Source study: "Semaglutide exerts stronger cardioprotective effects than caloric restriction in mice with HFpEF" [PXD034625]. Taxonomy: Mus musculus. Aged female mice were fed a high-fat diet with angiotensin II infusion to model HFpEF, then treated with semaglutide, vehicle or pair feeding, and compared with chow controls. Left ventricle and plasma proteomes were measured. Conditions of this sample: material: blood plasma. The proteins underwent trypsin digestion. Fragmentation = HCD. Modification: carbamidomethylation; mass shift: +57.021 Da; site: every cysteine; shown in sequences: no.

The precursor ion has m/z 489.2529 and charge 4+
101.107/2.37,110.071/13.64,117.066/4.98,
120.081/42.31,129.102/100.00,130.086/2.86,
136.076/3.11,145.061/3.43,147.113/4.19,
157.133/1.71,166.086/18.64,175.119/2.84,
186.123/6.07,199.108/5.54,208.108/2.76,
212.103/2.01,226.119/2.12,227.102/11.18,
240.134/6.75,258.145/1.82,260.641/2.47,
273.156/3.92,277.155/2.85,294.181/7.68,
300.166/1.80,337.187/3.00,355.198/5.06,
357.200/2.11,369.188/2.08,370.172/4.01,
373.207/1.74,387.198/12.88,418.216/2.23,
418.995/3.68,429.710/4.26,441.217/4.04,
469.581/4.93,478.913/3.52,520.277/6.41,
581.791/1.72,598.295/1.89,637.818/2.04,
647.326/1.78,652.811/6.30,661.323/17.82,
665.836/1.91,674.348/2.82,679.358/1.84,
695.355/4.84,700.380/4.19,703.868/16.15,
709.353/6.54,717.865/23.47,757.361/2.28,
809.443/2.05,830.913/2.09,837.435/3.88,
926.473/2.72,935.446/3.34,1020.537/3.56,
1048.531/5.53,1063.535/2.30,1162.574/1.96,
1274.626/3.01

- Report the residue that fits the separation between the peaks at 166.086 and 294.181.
  Subtraction gives 128.095, which matches the residue mass of lysine (K) (128.095).

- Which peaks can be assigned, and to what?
  101.107 -> imm. K, 110.071 -> imm. H, 117.066 -> a2, 120.081 -> imm. F, 145.061 -> b2, 166.086 -> y1, 186.123 -> internal-GK, 199.108 -> internal-PE-CO, 212.103 -> internal-NP, 227.102 -> internal-PE, 240.134 -> internal-EK-H2O, 258.145 -> internal-EK, 260.641 -> y4++, 273.156 -> b3, 277.155 -> y2-NH3, 294.181 -> y2, 300.166 -> internal-GKN, 337.187 -> internal-PEK-H2O, 355.198 -> internal-PEK, 369.188 -> b4-H2O, 370.172 -> b4-NH3, 387.198 -> b4, 441.217 -> b12+++, 478.913 -> b13+++, 520.277 -> y4, 598.295 -> b6, 652.811 -> b12-NH3++, 661.323 -> b12++, 709.353 -> b13-NH3++, 717.865 -> b13++, 830.913 -> b15++

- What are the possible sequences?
  SGKNPNHFRPEGLPEKF
Conf.: 99%

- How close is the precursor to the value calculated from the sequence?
  From the calculated m/z, 489.2537, an error of -1.6 ppm follows.

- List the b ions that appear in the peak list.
  b2, b3, b4, b6, b12, b13 and b15.

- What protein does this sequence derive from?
  Serum amyloid A-4 protein (Saa4, P31532), residues 114 to 130.

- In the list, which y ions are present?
  y1, y2 and y4.